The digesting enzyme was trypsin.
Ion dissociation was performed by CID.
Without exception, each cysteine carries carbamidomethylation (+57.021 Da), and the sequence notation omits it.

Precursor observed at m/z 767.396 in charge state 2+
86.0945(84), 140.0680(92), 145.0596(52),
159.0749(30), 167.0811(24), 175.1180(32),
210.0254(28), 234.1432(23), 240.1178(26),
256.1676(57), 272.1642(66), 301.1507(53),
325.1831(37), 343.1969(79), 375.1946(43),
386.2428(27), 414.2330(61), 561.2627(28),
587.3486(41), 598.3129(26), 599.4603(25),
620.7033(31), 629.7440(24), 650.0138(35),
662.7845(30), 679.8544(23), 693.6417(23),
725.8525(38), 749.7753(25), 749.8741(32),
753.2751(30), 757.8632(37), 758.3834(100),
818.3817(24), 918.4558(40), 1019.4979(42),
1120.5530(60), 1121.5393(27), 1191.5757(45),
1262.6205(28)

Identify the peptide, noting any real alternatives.
- SALAATTDSELVAER: 0.99

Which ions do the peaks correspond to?
- 175.1180: y1
- 375.1946: y3
- 587.3486: y5
- 918.4558: y8
- 1019.4979: y9
- 1120.5530: y10
- 1191.5757: y11
- 1262.6205: y12
- 159.0749: b2
- 272.1642: b3
- 343.1969: b4
- 414.2330: b5
- 818.3817: b9
- 679.8544: y13-NH3^2
- 325.1831: b4-H2O
- 598.3129: b7-H2O
- 758.3834: p-H2O^2
- 86.0945: immonium L/I

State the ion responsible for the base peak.
The ion observed at m/z 758.3834 is p-H2O^2. It represents the whole peptide after loss of water.

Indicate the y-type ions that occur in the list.
y1, y3, y5, y8, y9, y10, y11 and y12.

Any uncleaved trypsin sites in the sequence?
No site was missed.